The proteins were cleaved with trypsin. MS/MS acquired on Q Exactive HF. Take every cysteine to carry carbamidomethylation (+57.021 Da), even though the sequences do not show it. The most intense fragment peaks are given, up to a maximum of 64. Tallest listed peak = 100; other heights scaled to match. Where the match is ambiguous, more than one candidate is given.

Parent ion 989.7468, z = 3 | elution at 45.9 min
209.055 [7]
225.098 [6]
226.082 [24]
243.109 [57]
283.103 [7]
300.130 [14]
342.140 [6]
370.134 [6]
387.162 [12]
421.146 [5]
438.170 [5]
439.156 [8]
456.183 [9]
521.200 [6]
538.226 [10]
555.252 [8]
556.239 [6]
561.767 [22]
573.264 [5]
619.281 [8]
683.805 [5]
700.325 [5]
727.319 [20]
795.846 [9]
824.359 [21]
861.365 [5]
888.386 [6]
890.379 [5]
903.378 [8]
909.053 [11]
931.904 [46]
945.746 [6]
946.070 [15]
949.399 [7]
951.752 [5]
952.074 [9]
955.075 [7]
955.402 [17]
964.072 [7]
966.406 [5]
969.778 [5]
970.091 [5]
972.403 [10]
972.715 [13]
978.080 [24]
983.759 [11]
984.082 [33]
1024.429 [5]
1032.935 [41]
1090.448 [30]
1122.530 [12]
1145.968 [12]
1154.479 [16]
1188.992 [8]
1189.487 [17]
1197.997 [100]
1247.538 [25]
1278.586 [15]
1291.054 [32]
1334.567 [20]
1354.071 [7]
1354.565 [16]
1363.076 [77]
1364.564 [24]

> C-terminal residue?
Arginine, written R.

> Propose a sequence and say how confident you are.
1. NQGSSVSQDSDSQGHSEDSERWSGSASR, confident

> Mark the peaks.
- 1197.997: y22^2
- 1363.076: y26^2
- 243.109: b2
- 931.904: y17^2
- 1032.935: y19^2
- 984.082: prec-NH3^3
- 1291.054: y24^2
- 1090.448: y20^2
- 1247.538: y23^2
- 226.082: b2-NH3
- 561.767: y10^2
- 824.359: y15^2
- 727.319: y13^2
- 1334.567: y25^2
- 1189.487: y22-NH3^2
- 1154.479: y21^2
- 1354.565: y26-NH3^2
- 300.130: b3
- 1122.530: y10
- 1145.968: y21-NH3^2
- 387.162: b4
- 909.053: y26^3
- 972.403: b10-H2O
- 456.183: b5-H2O
- 795.846: y14^2
- 1188.992: y22-H2O^2
- 619.281: y11^2
- 555.252: b6-H2O
- 903.378: b9
- 1354.071: y26-H2O^2
- 283.103: b3-NH3
- 556.239: b6-NH3
- 370.134: b4-NH3
- 225.098: b2-H2O
- 888.386: y16^2
- 573.264: b6
- 683.805: y12^2
- 1024.429: y19-NH3^2